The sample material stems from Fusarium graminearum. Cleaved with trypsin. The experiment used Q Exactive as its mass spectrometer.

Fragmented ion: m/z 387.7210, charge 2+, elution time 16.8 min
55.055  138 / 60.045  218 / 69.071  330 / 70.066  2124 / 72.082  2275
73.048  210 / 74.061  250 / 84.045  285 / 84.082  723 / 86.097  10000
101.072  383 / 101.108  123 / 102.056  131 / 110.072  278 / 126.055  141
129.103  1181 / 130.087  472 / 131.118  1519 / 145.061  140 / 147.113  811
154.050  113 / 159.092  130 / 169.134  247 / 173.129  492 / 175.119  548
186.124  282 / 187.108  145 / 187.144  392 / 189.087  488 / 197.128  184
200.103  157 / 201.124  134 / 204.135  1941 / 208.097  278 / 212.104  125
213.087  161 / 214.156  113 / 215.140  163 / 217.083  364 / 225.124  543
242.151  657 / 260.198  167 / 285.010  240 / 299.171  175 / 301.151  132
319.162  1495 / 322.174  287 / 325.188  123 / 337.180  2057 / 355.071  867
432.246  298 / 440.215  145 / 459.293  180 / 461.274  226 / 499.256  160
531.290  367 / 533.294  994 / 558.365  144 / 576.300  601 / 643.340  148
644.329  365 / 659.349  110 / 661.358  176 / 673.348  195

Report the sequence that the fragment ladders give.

Charge 2+ and m/z 387.7210 put the neutral mass of the precursor at 773.427 Da.

y series, read from the C-terminus, starting from water plus a proton (19.018):
y1 147.113: +128.095 = K
y2 204.135: +57.022 = G
y3 319.162: +115.027 = D
y4 432.246: +113.084 = L/I
y5 533.294: +101.048 = T
y6 661.358: +128.064 = Q
Step from the last y ion to MH+: 113.08 = L/I

Assigned peptide IQTIDGK, theoretical mass 773.428 Da. The mass differences alone cannot distinguish L from I.

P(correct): 0.99
Assignments:
- 74.06: imm. T
- 84.05: imm. Q-NH3
- 84.08: imm. K-NH3
- 86.10: imm. L/I
- 101.07: imm. Q
- 101.11: imm. K
- 129.10: y_1-H2O
- 130.09: y_1-NH3
- 147.11: y_1
- 186.12: y_2-H2O
- 187.11: y_2-NH3
- 187.14: TI-CO internal
- 197.13: TI-H2O internal
- 204.14: y_2
- 214.16: a_2
- 215.14: TI internal
- 225.12: b_2-NH3
- 242.15: b_2
- 301.15: y_3-H2O
- 319.16: y_3
- 322.17: y_6-H2O 2+
- 325.19: b_3-H2O
- 432.25: y_4
- 533.29: y_5
- 643.34: y_6-H2O
- 644.33: y_6-NH3
- 661.36: y_6